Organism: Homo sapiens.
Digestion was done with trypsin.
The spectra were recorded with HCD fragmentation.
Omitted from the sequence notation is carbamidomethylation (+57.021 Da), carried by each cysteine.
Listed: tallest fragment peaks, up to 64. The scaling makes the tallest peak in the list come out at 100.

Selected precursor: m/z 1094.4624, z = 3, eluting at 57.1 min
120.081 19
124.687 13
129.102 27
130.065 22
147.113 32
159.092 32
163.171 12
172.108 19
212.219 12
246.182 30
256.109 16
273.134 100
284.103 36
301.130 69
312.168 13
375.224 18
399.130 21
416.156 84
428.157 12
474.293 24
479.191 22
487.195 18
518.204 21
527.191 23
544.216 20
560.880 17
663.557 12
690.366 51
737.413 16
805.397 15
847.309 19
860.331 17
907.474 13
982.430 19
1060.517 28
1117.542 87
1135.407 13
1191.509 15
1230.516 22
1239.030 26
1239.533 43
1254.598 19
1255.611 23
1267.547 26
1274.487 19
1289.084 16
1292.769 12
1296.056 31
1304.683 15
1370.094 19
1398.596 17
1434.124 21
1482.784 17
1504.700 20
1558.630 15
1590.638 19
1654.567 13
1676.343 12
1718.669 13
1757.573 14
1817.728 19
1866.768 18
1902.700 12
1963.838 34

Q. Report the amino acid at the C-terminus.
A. Lysine (K).

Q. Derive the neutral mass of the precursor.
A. By the relation M = (m/z − 1.00728) × 3, M is 3280.365 Da.

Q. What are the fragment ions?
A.
- 147.113: y1 +K
- 246.182: y2 +V
- 375.224: y3 +E
- 474.293: y4 +V
- 690.366: y6 +SE
- 805.397: y7 +N[+0.9840]
- 1060.517: y10 +PSA
- 1117.542: y11 +G
- 1254.598: y12 +H
- 1504.700: y14 +SY
- 1866.768: y17 +CSD
- 1963.838: y18 +P
- 982.430: y18^2
- 1239.030: y24^2
- 1267.547: y25^2 +G
- 1296.056: y26^2 +G
- 301.130: b2 +NW
- 416.156: b3 +D
- 487.195: b4 +A
- 544.216: b5 +G
- 129.102: y1-H2O
- 1230.516: y24-NH3^2
- 284.103: b2-NH3
- 399.130: b3-NH3
- 527.191: b5-NH3
- 273.134: a2
- 120.081: F immonium
- 159.092: W immonium
- 1239.533: y24^2 iso1
- 1255.611: y12 iso1

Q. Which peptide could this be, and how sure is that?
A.
  NWDAGFGGPGASSNPCSDSYHGPSAN[+0.9840]SEVEVK, 99%

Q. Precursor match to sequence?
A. The theoretical m/z is 1094.4619, which gives an error of +0.4 ppm.

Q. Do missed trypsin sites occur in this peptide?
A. Zero missed sites.

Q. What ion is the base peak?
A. m/z 273.134, ion a2, the first 2 residues (NW), charge 1+, minus CO.

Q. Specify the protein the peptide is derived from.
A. Carboxypeptidase A2 (CPA2, P48052), residues 256 to 287.